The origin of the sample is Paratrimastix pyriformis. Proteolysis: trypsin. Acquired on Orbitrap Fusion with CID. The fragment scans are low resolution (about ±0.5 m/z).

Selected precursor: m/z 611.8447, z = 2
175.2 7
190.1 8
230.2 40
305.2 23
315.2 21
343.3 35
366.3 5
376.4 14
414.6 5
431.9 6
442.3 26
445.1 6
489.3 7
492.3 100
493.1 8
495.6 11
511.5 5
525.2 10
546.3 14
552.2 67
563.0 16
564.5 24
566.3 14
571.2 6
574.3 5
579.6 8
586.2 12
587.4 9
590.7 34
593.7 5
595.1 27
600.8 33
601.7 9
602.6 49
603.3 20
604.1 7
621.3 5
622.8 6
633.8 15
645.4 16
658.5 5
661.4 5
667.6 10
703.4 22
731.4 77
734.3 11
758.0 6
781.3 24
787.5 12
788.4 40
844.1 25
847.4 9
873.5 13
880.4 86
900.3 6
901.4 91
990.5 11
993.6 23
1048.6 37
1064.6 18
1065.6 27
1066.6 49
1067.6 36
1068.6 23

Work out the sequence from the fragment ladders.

With a charge of 2+, the precursor at m/z 611.8447 amounts to 1221.675 Da as a neutral molecule.

y ladder as read from the C-terminus, with water plus a proton (19.018) as the base:
y1 175.2: +156.2 = R
y? 492.3: +317.1 = maybe M + W; order not shown
y? 621.3: +129.0 = E
y? 781.3: +160.0 = C(+57.02)
y? 880.4: +99.1 = V
What remains between the final y ion and the whole peptide (MH+)? 342.3 = L/I with the terminal +229.16

Starting from a proton (1.007), the b series reads from the N-terminus:
b1 343.3: +342.3 = L/I with the terminal +229.16
b2 442.3: +99.0 = V
b4 731.4: +289.1 = maybe C(+57.02) + E; order not shown
b5 788.4: +57.0 = G
b6 901.4: +113.0 = L/I
b7 1048.6: +147.2 = F
The whole peptide (MH+ - H2O) lies 156.1 above the last b ion, matching R

The peptide assignment is [+229.1629]-IVC[+57.0215]EGIFR, for which the calculated mass is 1221.674 Da. Note that the steps do not separate L from I.

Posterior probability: 99%
Fragment assignments: 175.2 [y1], 492.3 [y4], 621.3 [y5], 781.3 [y6], 880.4 [y7], 343.3 [b1], 442.3 [b2], 731.4 [b4], 788.4 [b5], 901.4 [b6], 1048.6 [b7], 305.2 [y2-NH3], 315.2 [a1], 574.3 [a3], 703.4 [a4], 873.5 [a6], 602.6 [prec-H2O^2], 493.1 [y4 M+1]